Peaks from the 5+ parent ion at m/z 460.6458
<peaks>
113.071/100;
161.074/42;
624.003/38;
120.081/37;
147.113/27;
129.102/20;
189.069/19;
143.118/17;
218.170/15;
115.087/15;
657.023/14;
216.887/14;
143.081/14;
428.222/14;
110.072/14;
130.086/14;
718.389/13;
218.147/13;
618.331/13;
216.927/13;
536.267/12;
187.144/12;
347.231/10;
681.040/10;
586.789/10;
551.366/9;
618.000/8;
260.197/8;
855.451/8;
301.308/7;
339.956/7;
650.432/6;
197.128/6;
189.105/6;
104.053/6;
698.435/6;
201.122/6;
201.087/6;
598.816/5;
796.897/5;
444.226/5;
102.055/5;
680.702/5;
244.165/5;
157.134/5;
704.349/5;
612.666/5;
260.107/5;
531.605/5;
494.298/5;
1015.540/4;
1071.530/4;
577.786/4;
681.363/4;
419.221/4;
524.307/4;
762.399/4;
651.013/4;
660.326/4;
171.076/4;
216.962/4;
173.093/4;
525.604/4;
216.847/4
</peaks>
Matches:
- GMAAVPRLIAFTSEHSHFSLK | very strong, 99%
Modified residues: none; Calculated monoisotopic mass: 2298.1943 Da; Protein match: Glutamate decarboxylase 2 (Gad2, P48320); Protein's organism: Mus musculus; Observed mass: 2298.193 Da; Order taken from the database: G1-M2, P6-A10, S13-E14, S16-H17
Fragment annotation:
m/z 102.06: imm E
m/z 104.05: imm M
m/z 110.07: imm H
m/z 115.09: internal AA-CO
m/z 120.08: imm F
m/z 129.10: y1-H2O
m/z 130.09: y1-NH3
m/z 143.08: internal AA
m/z 147.11: y1
m/z 161.07: a2
m/z 189.07: b2
m/z 197.13: internal VP
m/z 201.12: internal SL
m/z 260.11: b3
m/z 260.20: y2
m/z 347.23: y3
m/z 419.22: y7-H2O^2+
m/z 428.22: y7^2+
m/z 494.30: y4
m/z 536.27: y9^2+
m/z 551.37: internal PRLIA
m/z 577.79: y10-H2O^2+
m/z 586.79: y10^2+
m/z 624.00: y16^3+
m/z 657.02: y17^3+
m/z 660.33: y11^2+
m/z 680.70: y18^3+
m/z 681.04: y18^3+ isotope
m/z 698.44: internal PRLIAF
m/z 718.39: y6
m/z 855.45: y7
m/z 1071.53: y9

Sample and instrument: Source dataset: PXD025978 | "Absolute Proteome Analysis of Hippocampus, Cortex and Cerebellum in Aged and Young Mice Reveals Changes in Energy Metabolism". Sample from Mus musculus. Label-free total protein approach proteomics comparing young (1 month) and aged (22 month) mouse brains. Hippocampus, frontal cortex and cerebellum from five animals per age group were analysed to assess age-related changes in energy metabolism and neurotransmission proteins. Experimental condition: strain: C57BL/10J; extract: SDS lysate, MED FASP LysC and trypsin digest. The peptides result from digestion with trypsin. Mass spectrometer Q Exactive HF, fragmentation HCD.